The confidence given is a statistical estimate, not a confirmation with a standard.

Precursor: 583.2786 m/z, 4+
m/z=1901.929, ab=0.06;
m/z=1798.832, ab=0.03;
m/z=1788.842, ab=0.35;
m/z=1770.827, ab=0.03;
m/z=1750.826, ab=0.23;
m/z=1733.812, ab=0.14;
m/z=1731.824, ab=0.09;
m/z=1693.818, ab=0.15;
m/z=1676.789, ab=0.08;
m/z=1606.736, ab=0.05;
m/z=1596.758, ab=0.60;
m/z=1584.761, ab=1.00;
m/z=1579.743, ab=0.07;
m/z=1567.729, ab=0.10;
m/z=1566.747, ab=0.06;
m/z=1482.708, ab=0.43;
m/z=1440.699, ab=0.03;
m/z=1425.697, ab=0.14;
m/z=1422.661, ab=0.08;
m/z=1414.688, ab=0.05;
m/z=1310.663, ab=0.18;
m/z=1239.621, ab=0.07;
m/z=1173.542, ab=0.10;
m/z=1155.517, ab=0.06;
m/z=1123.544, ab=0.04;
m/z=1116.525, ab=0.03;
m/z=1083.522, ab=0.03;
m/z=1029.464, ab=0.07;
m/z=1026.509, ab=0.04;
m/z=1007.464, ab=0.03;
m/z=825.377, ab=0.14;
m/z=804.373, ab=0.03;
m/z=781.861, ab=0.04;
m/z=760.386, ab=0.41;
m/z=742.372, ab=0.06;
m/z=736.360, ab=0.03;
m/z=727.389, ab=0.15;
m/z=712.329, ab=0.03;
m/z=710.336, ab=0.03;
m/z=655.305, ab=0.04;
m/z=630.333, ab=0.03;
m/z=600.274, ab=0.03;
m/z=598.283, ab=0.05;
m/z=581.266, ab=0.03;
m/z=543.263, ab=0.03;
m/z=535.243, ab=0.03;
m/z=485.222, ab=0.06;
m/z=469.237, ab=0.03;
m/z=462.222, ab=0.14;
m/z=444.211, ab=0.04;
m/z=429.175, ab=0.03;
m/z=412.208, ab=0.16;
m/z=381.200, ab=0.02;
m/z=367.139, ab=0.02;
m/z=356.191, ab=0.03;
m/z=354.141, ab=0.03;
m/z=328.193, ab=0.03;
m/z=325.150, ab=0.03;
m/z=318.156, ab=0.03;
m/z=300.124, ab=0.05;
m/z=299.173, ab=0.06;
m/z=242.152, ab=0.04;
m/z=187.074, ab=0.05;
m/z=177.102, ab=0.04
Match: not identified

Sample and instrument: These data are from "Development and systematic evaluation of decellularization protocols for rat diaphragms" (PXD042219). Sample from Rattus norvegicus. Cleaved with trypsin. The spectra were recorded on impact II.